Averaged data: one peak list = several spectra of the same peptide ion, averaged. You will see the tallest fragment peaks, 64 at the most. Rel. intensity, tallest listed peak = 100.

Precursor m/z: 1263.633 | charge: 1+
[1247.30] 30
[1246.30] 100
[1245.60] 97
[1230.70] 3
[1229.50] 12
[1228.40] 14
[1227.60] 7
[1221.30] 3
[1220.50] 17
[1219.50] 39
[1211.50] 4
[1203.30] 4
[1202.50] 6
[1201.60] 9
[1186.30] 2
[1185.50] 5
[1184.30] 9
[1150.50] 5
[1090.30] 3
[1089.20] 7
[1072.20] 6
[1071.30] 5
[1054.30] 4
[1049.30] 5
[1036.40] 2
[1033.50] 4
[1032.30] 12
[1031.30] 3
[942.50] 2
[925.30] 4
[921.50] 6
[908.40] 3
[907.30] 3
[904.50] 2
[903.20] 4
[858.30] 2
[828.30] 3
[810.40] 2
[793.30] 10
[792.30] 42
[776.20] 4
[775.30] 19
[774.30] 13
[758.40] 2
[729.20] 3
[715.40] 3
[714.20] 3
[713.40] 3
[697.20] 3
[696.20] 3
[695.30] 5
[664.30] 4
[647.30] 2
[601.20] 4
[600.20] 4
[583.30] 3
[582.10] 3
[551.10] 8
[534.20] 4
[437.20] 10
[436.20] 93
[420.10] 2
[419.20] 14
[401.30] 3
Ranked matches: {"LTQEQLDNFR": "very high"}
Modified residues: none | Formula: C54H86N16O19 | Theoretical neutral mass: 1262.6255 Da | Cleavages seen: 2 of 9 | Protein: Pyruvate dehydrogenase E1 component (aceE, P0AFG8) | Location: 158-167
Peak annotations:
| m/z | ion |
|---|---|
| 436.20 | y3 |
| 792.30 | y6 |
| 419.20 | y3-NH3 |
| 774.30 | y6-H2O |
| 775.30 | y6-NH3 |
| 1245.60 | parent-H2O |
| 420.10 | y3-NH3 M+1 |
| 437.20 | y3 M+1 |
| 776.20 | y6-NH3 M+1 |
| 793.30 | y6 M+1 |

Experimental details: The analysed material came from Escherichia coli. The fragmentation method was CID. Fragment tolerance: 0.5 m/z.